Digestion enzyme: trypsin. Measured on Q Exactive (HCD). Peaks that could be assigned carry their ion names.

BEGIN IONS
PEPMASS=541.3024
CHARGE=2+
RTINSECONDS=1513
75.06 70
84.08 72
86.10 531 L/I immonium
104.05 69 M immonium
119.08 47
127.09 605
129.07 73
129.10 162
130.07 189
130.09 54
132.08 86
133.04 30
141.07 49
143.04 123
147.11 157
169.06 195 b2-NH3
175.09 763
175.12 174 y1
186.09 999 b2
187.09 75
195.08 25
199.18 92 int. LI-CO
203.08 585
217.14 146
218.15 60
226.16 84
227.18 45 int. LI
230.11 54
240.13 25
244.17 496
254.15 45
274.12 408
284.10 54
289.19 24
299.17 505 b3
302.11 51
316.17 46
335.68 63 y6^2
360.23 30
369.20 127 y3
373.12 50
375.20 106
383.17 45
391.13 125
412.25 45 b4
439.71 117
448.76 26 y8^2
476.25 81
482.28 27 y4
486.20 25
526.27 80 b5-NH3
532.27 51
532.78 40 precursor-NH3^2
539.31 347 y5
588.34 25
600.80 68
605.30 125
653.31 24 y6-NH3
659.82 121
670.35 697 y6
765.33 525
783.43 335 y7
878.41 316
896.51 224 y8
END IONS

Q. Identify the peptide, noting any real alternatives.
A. GQLIMGIGHR (confidence 0.99)

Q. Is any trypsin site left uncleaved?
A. Missed sites: 0.

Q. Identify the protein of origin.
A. ATP-citrate synthase (PSYICH_LOCUS3022, A0A9P0CK62), residues 965 to 974.